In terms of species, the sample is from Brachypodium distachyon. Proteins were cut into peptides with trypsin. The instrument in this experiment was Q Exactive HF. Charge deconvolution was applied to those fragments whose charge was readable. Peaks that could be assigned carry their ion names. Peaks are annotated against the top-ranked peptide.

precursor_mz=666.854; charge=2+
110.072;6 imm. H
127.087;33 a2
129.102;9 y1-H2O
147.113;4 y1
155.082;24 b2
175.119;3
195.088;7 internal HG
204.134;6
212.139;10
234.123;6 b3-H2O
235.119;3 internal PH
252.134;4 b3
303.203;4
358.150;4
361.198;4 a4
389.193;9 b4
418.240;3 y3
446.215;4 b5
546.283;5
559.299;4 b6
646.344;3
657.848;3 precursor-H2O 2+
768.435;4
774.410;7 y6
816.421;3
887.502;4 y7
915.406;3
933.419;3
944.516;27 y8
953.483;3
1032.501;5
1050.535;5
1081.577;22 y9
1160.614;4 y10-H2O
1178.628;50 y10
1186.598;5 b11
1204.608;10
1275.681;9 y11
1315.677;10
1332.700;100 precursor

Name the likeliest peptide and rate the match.
GPPHGIQVERDK
Probability correct: 0.99

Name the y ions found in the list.
y1, y3, y6, y7, y8, y9, y10 and y11.

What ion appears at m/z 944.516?
At m/z 944.516: y8, corresponding to the last 8 residues (GIQVERDK), charge 1+.

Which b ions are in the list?
b2, b3, b4, b5, b6 and b11.

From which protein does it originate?
Ribulose bisphosphate carboxylase large chain (rbcL, B3TN59), residues 150 to 161 (shared; other genes: 3).